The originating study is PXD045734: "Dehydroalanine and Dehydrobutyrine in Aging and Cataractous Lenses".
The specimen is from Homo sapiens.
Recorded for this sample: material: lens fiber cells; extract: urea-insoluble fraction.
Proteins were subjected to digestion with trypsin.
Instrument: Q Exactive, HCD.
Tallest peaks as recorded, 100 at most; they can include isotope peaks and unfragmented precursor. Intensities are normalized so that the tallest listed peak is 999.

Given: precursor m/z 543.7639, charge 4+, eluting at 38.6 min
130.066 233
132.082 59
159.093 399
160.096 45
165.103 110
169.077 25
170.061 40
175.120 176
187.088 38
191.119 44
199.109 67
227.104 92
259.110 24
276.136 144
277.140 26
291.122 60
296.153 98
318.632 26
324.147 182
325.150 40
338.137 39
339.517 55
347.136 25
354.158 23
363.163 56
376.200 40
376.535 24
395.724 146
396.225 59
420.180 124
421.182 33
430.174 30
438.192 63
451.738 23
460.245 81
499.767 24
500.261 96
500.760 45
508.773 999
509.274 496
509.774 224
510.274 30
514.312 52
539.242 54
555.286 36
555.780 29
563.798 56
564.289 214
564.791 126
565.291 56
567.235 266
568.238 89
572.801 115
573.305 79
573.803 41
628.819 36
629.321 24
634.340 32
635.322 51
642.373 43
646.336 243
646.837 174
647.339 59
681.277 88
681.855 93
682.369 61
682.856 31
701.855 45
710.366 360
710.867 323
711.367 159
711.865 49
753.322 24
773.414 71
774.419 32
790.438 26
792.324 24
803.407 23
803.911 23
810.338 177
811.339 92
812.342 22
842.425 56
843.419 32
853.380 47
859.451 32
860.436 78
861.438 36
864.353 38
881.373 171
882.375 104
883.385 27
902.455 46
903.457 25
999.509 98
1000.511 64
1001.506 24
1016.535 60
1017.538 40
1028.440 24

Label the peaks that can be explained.
y1 +R: 175.120
y6: 790.438
y6++: 395.724
y7++ +Q[Deamidated]: 460.245
y8 +P: 1016.535
y8++: 508.773
y8+++: 339.517
y9++ +Q: 572.801
y10++ +F: 646.336
y11++ +A: 681.855
y12++ +G: 710.366
y13++ +W: 803.407
b2 +HW: 324.147
b3 +N: 438.192
b4 +E: 567.235
b5 +W: 753.322
b6 +G: 810.338
b7 +A: 881.373
b8 +F: 1028.440
y4-NH3: 514.312
y5-NH3: 642.373
y6-NH3: 773.414
y7-NH3: 902.455
y8-NH3: 999.509
y8-H2O++: 499.767
y8-NH3++: 500.261
y9-H2O++: 563.798
y9-NH3++: 564.289
y12-NH3++: 701.855
b3-H2O: 420.180
b6-H2O: 792.324
b7-NH3: 864.353
a2: 296.153
a4: 539.242
a7: 853.380
PQ[Deamidated]-CO internal: 199.109
PQ[Deamidated] internal: 227.104
FQ internal: 276.136
WNE internal: 430.174
imm W: 159.093
imm W isotope: 160.096
FQ internal isotope: 277.140
b2 isotope: 325.150
y6++ isotope: 396.225
b3-H2O isotope: 421.182
y8-NH3++ isotope: 500.760
y8++ isotope: 509.274
y8++ 2nd isotope: 509.774
y8++ 3rd isotope: 510.274
y9-NH3++ isotope: 564.791
y9-NH3++ 2nd isotope: 565.291
b4 isotope: 568.238
y9++ isotope: 573.305
y9++ 2nd isotope: 573.803
y10++ isotope: 646.837
y10++ 2nd isotope: 647.339
y12++ isotope: 710.867
y12++ 2nd isotope: 711.367
y12++ 3rd isotope: 711.865
y6-NH3 isotope: 774.419
y13++ isotope: 803.911
b6 isotope: 811.339
b6 2nd isotope: 812.342
b7 isotope: 882.375
b7 2nd isotope: 883.385
y7-NH3 isotope: 903.457
y8-NH3 isotope: 1000.511
y8-NH3 2nd isotope: 1001.506
y8 isotope: 1017.538

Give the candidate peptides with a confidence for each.
HWNEWGAFQPQ[Deamidated]MQSLRR
Reliability: very strong

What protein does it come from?
Beta-crystallin B1 (CRYBB1, P53674), residues 215 to 231.

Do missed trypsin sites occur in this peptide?
Missed cleavage count: 1; located after R16.

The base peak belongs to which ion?
Identity of m/z 508.773: y8++ - the last 8 residues (PQMQSLRR), charge 2+.

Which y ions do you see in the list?
y1, y6, y7, y8, y9, y10, y11, y12 and y13.